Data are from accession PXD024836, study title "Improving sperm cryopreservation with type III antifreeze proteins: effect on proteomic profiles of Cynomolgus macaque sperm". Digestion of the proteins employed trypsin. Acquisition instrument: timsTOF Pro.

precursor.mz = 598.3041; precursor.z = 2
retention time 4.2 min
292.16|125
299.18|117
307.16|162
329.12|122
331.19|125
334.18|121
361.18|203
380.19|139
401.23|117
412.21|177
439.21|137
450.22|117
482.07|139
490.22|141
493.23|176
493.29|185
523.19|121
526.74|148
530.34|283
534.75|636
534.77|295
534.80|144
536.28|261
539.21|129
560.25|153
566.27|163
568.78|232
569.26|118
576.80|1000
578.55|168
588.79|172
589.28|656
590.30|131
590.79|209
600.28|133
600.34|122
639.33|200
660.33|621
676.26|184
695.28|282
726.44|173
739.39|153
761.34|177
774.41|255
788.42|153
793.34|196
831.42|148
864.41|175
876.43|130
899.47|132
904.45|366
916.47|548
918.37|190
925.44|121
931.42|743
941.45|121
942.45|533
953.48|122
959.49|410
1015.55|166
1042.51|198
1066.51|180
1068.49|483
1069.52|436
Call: HVQK[+43.0058]AVEEGR (likely); else [+43.0058]-HVQKAVEEGR (long shot)
Same sequence; the site is what is uncertain.
Measured neutral mass: 1194.594 Da
Assignments under the best match: y3 at 361.18, y4 at 490.22, y5 at 589.28, y6 at 660.33, y7 at 831.42, y8 at 959.49, b4 at 536.28, y8-NH3 at 942.45, b5-NH3 at 590.30